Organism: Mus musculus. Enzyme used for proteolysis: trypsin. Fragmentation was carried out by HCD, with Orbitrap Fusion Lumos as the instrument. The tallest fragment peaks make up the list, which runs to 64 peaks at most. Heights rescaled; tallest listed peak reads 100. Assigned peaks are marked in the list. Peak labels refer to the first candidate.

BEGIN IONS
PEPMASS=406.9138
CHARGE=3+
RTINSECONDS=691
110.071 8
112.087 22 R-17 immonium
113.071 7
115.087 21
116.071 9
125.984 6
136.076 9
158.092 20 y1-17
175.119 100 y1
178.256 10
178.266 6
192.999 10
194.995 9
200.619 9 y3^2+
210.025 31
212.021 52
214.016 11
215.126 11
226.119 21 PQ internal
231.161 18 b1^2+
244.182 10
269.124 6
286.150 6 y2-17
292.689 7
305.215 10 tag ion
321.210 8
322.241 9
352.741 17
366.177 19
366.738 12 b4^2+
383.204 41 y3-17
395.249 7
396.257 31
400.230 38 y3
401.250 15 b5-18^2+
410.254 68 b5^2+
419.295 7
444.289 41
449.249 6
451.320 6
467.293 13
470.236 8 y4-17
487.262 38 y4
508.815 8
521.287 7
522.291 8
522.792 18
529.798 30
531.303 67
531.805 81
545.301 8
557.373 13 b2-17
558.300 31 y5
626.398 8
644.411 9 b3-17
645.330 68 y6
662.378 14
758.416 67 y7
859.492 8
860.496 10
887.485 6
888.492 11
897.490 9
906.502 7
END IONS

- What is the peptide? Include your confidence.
  [TMTpro]-RISASPQR
Confidence: secure
Lower-ranked matches: none

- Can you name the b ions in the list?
  b1, b4 and b5.